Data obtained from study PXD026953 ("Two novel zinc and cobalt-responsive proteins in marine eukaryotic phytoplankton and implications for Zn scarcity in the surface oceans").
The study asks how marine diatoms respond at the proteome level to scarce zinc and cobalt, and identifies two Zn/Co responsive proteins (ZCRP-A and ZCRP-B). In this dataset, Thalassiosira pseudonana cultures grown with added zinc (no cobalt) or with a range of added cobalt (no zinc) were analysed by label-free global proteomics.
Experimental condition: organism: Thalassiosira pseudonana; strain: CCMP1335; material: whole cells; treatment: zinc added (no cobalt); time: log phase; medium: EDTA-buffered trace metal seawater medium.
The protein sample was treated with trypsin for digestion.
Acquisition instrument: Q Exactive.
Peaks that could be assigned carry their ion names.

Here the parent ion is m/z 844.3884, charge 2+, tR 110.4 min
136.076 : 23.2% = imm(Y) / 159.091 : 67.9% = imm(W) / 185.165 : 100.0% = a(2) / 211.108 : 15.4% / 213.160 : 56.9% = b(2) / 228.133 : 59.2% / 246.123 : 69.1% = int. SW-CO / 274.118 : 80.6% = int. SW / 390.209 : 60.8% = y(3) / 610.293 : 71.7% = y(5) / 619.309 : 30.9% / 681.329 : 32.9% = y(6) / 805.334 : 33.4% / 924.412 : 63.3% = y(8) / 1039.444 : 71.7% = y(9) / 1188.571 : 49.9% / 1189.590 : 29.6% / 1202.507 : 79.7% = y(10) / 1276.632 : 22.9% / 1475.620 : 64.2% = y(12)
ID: LVSWYDNEAGYSQR (0.99)
PTMs: none
Elemental formula: C75H106N20O25
Monoisotopic mass: 1686.7638 Da
Explained intensity: 78%
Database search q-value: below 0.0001
Residues whose order the peaks leave open: L1-V2, S3-W4, N7-E8, G10-Y11, S12-R14